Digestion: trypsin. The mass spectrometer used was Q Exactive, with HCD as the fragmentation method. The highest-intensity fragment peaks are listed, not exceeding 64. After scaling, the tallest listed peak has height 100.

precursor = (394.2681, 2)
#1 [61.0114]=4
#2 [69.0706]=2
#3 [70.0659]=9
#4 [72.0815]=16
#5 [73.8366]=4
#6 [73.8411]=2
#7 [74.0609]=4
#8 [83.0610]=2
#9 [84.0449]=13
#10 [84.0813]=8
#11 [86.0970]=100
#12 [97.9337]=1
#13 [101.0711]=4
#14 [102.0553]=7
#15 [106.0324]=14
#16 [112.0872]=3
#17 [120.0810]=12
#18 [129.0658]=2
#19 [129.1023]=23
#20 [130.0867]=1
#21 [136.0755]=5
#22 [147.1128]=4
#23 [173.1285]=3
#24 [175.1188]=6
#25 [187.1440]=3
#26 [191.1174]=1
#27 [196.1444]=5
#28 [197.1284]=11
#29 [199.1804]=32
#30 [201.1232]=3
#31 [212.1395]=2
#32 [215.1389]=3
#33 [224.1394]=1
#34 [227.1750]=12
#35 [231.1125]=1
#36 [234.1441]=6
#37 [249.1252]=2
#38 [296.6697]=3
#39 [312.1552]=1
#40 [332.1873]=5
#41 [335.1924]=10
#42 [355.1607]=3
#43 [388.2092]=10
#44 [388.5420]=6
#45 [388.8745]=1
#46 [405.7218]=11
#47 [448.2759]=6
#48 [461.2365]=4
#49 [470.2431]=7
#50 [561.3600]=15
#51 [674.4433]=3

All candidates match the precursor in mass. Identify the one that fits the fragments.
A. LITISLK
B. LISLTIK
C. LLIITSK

Which one? C, LLIITSK. A count of matched b and y ions gives 4 for A, 4 for B and 7 for C.

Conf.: 99%
Assigned peaks:
74.0609 → imm T
84.0813 → imm K-17
86.0970 → imm L/I
129.1023 → y1-18
130.0867 → y1-17
147.1128 → y1
187.1440 → int. IT-28
197.1284 → int. IT-18
199.1804 → a2
215.1389 → int. IT
227.1750 → b2
234.1441 → y2
335.1924 → y3
448.2759 → y4
561.3600 → y5
674.4433 → y6